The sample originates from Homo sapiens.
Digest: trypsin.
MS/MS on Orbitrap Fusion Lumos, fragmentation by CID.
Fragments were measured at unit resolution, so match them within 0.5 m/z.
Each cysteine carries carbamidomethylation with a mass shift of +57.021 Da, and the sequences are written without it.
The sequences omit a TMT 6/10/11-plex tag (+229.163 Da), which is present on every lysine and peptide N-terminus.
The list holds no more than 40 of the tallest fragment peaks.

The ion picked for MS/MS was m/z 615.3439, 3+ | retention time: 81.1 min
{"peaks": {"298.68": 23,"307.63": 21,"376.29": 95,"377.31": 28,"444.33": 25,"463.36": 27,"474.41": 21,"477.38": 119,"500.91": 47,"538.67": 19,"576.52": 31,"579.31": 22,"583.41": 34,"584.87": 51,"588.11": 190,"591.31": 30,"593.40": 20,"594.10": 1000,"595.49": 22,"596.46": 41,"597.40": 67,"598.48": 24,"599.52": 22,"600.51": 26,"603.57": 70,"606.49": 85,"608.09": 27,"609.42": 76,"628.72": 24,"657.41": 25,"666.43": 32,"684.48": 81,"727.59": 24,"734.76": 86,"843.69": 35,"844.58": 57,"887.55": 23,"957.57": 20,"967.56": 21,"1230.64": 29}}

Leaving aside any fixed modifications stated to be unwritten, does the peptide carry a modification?
Yes, the peptide is modified: oxidation on M1.

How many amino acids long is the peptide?
Its length is 11 residues.

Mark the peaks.
y1+ 376.29; y2+ 477.38; y4+ 727.59; y5+ 887.55; y5++ 444.33; y6++ 500.91; b2+ 474.41; b5+ 844.58; b6+ 957.57; b8+ 1230.64; b9++ 684.48; y3-H2O+ 596.46; y3-NH3+ 597.40; y10++ or b10++ 734.76; y3-NH3+ 13C 598.48

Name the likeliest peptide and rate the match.
M(ox)PLQELCLHTK
How sure: 0.99

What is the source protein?
3'-5' RNA helicase YTHDC2 (YTHDC2, Q9H6S0), residues 771 to 781.

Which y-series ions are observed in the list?
y1, y2, y4, y5 and y6.

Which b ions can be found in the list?
b2, b5, b6, b8 and b9.

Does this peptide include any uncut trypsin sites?
It has none.